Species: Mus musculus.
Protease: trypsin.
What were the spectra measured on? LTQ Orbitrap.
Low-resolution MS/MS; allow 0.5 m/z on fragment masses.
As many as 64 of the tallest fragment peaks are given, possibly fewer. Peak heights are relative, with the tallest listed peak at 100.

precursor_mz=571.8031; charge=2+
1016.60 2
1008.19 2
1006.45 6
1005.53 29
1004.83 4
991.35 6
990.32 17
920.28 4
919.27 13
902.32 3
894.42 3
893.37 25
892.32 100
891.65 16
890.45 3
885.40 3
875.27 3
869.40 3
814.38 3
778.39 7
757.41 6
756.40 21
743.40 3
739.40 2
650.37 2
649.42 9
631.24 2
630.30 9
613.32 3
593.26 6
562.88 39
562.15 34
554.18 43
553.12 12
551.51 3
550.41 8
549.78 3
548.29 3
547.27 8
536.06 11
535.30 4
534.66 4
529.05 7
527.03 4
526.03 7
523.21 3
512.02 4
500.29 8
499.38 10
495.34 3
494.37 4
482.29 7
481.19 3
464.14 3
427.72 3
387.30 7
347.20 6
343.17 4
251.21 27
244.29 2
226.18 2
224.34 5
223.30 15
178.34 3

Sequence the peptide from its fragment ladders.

The precursor sits at m/z 571.8031 with charge 2+, so the neutral mass is 1141.592 Da.

y series (read from the C-terminus; start 19.018, water plus a proton):
y? 387.30: +368.28 = residues not identified by this step
y? 550.41: +163.11 = Y
y? 649.42: +99.01 = V
y? 778.39: +128.97 = E
y? 892.32: +113.93 = N
y? 1005.53: +113.21 = L/I
Delta (MH+ - last y): 137.07 = H

We read the b series from the N-terminus, starting from a proton (1.007):
b2 251.21: +250.20 = a gap consistent with H + L/I, or S + Y
b? 593.26: +342.05 = a gap consistent with R + W
b? 756.40: +163.14 = Y
b? 919.27: +162.87 = Y
b? 990.32: +71.05 = A
Beyond the last b ion, up to the whole peptide (MH+, less water): 134.27 = residues not identified by this step

These steps get as far as HLNEVYYA[gap 134.27], leaving the gaps open. L stands for leucine or isoleucine, which have the same mass.

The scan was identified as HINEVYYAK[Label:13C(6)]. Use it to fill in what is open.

The gap of 134.27 is K[Label:13C(6)], calculated 134.115.
Total: 1141.586 Da calculated, 1141.592 Da from the precursor.

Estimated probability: 99%
Labelled peaks: 223.30: a(2)+ | 251.21: b(2)+ | 347.20: b(3)-H2O+ | 387.30: y(3)+ | 550.41: y(4)+ | 551.51: y(4)+ isotope | 562.88: p-H2O++ | 593.26: b(5)+ | 649.42: y(5)+ | 650.37: y(5)+ isotope | 739.40: b(6)-NH3+ | 756.40: b(6)+ | 757.41: b(6)+ isotope | 778.39: y(6)+ | 892.32: y(7)+ | 893.37: y(7)+ isotope | 902.32: b(7)-NH3+ | 919.27: b(7)+ | 920.28: b(7)+ isotope | 990.32: b(8)+ | 991.35: b(8)+ isotope | 1005.53: y(8)+ | 1006.45: y(8)+ isotope